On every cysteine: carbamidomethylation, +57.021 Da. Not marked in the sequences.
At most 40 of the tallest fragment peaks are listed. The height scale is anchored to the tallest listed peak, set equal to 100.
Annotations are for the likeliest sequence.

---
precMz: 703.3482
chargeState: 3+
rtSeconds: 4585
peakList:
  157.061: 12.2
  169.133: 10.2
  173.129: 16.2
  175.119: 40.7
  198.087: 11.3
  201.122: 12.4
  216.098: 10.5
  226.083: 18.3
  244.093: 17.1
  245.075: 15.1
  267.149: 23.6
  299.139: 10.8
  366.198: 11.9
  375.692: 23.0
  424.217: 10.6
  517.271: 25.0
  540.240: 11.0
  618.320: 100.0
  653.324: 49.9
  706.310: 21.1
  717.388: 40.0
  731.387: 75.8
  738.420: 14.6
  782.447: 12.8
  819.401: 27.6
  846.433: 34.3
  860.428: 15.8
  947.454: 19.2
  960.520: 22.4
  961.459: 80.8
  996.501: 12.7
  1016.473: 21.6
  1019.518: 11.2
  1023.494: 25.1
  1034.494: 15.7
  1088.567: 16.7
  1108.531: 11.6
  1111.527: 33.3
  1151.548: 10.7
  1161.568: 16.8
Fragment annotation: y1 = 175.119; y4 = 517.271; y5 = 618.320; y6 = 717.388; y7 = 846.433; y8 = 961.459; y10 = 1161.568; b2 = 244.093; b6 = 706.310; b7 = 819.401; b8 = 947.454; b9 = 1034.494; b2-H2O = 226.083; b9-H2O = 1016.473; a2 = 216.098; int SL-CO = 173.129; int SL = 201.122; int DE = 245.075
Match: [+42.0106]-SNPVHEIQSLDEVTNLDR
Estimated probability: 85%
Also possible: none
Formula: C88H142N26O34
Monoisotopic mass: 2107.0182 Da
Precursor error: +2.2 ppm
Intensity explained: 55%
Bond coverage: 11 of 17
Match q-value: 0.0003
Order taken from the database: S1-N2, P3-E6, N15-D17

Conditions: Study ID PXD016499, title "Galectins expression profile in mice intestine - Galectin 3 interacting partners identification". Species: Mus musculus. Sample conditions: strain: C57BL/6; material: jejunum enterocytes. Digestion was done with trypsin. The peptide ions were fragmented by HCD.